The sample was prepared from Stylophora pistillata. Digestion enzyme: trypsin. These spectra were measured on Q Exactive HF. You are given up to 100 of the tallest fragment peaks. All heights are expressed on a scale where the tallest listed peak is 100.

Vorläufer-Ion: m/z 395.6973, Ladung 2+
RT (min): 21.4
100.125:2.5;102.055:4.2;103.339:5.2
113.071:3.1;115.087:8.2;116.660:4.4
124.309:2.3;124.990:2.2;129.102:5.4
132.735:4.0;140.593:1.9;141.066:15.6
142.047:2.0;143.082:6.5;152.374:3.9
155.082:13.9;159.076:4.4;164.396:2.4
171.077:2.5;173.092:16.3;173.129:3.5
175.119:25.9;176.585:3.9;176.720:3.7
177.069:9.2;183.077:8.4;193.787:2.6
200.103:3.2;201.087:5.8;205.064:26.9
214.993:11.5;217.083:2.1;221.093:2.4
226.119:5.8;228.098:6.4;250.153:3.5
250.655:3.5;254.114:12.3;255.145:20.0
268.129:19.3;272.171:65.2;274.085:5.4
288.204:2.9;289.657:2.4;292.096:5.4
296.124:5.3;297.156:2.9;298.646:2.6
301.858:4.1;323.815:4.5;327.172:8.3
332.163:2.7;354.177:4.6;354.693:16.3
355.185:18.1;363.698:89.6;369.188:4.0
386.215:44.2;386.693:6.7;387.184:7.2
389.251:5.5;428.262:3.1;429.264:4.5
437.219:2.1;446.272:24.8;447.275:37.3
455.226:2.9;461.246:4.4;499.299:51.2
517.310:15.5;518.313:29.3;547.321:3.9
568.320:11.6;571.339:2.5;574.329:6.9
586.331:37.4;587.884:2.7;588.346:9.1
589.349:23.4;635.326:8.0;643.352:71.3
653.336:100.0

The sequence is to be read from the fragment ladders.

Since the precursor at m/z 395.6973 has charge 2+, its neutral mass is 789.380 Da.

y ions, from the C-terminus, starting at water plus a proton (19.018):
y1 175.119: +156.101 = R
y2 272.171: +97.052 = P
y3 386.215: +114.044 = N
y4 499.299: +113.084 = L/I
y5 586.331: +87.032 = S
y6 643.352: +57.021 = G
The last y ion falls 147.04 short of MH+, which corresponds to M(+15.99)

b ions in order from the N-terminus, measured from a proton (1.007):
b2 205.064: +204.057 = a mass that would fit G + M(+15.99)
b3 292.096: +87.032 = S

Peptide match M(+15.99)GSLNPR; calc. mass 789.380 Da. The masses do not tell L from I, so that choice is not read from the ladders.

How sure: confident
Peak assignments:
  175.119 y1
  272.171 y2
  386.215 y3
  499.299 y4
  250.153 y4^2
  586.331 y5
  643.352 y6
  205.064 b2
  292.096 b3
  255.145 y2-NH3
  369.188 y3-NH3
  568.320 y5-H2O
  141.066 b2-CH4SO
  228.098 b3-CH4SO
  274.085 b3-H2O
  455.226 b5-CH4SO
  177.069 a2
  363.698 parent-CH4SO^2
  386.693 parent-H2O^2
  387.184 parent-NH3^2
Likely also present: EAAAGTIR/2 at m/z 394.72, with b2 201.087, y2 288.204, y3 389.251, y4 446.272, y5 517.310, y6 588.346